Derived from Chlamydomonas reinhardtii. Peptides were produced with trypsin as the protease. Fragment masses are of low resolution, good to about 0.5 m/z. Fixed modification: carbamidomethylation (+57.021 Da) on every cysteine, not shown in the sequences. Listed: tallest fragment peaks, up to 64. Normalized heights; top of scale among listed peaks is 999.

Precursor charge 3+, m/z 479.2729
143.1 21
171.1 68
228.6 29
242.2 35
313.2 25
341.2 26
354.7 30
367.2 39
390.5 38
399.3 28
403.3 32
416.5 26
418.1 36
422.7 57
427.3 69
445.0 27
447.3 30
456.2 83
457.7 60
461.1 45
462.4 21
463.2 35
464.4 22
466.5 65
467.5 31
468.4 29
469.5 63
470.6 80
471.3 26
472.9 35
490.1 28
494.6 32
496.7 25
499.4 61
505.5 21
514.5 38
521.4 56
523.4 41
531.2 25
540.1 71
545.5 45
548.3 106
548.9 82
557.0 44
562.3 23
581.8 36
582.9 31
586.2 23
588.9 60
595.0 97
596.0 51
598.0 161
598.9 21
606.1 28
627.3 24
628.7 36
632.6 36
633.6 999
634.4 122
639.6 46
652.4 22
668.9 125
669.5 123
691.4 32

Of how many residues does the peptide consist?
Residue count: 14.

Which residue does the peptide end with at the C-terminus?
Arginine [R].

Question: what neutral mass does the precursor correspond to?
Using (m/z − 1.00728) × 3, the mass is 1434.797 Da.

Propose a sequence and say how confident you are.
VAAVQGLGISEHVR
Conf.: 0.99

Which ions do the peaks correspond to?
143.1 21 ?
171.1 68 ?
228.6 29 ?
242.2 35 b3
313.2 25 ?
341.2 26 ?
354.7 30 ?
367.2 39 ?
390.5 38 ?
399.3 28 ?
403.3 32 ?
416.5 26 ?
418.1 36 ?
422.7 57 ?
427.3 69 ?
445.0 27 ?
447.3 30 ?
456.2 83 y8^2
457.7 60 ?
461.1 45 ?
462.4 21 ?
463.2 35 ?
464.4 22 ?
466.5 65 ?
467.5 31 ?
468.4 29 ?
469.5 63 ?
470.6 80 ?
471.3 26 ?
472.9 35 ?
490.1 28 ?
494.6 32 ?
496.7 25 ?
499.4 61 ?
505.5 21 ?
514.5 38 ?
521.4 56 ?
523.4 41 ?
531.2 25 ?
540.1 71 ?
545.5 45 ?
548.3 106 y10^2
548.9 82 ?
557.0 44 ?
562.3 23 ?
581.8 36 ?
582.9 31 ?
586.2 23 ?
588.9 60 ?
595.0 97 ?
596.0 51 ?
598.0 161 y11^2
598.9 21 ?
606.1 28 ?
627.3 24 y5
628.7 36 ?
632.6 36 ?
633.6 999 y12^2
634.4 122 ?
639.6 46 b7
652.4 22 ?
668.9 125 y13^2
669.5 123 ?
691.4 32 ?

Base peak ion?
m/z 633.6: y12^2, the last 12 residues (AVQGLGISEHVR), charge 2+.

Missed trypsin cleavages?
The peptide contains none.

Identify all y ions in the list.
y5, y8, y10, y11, y12 and y13.